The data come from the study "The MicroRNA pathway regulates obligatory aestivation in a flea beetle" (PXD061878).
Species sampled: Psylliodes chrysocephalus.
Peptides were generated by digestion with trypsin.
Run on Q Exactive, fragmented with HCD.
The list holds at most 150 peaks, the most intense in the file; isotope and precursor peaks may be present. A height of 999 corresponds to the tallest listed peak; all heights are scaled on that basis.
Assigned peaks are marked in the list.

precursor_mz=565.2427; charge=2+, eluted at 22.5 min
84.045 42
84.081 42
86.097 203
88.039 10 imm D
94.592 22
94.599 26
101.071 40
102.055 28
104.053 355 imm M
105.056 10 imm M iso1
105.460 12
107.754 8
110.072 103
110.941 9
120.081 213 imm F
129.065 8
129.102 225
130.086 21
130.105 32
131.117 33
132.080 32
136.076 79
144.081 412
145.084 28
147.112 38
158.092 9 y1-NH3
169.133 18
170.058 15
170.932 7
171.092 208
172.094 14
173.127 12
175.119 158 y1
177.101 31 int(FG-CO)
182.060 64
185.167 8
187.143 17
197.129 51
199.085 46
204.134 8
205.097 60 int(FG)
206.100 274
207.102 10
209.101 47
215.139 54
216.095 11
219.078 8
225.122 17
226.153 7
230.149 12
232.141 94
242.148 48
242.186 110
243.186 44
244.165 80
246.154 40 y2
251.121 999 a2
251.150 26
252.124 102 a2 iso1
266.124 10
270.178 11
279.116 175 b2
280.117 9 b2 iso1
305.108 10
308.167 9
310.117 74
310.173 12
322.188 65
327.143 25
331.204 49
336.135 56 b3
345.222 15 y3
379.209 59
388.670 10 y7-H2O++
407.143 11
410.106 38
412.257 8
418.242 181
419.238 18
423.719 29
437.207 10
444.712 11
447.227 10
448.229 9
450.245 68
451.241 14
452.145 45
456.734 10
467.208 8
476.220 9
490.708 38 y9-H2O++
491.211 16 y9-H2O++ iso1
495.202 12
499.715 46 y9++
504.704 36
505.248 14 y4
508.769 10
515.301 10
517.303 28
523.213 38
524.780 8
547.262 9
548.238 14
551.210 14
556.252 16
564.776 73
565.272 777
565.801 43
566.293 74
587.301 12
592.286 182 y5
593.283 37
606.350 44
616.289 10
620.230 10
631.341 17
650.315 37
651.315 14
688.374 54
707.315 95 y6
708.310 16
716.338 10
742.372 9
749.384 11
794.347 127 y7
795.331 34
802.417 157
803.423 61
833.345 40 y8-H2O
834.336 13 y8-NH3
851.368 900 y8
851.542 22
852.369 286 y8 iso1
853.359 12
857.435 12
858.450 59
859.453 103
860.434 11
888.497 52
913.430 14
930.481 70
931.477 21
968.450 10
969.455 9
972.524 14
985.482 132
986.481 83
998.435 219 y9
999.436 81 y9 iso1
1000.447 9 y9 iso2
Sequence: MFGSDSC(+57.02)VAR - almost certain
Molecular formula: C45H72N14O16S2 | Calculated mass: 1128.4692 Da | Explained intensity: 42% | Source protein: K Homology domain-containing protein (PSYICH_LOCUS1067, A0A9P0G6X1) | Position in protein: 92-101 | Precursor neutral mass: 1128.471 Da | Order not shown by the fragments: none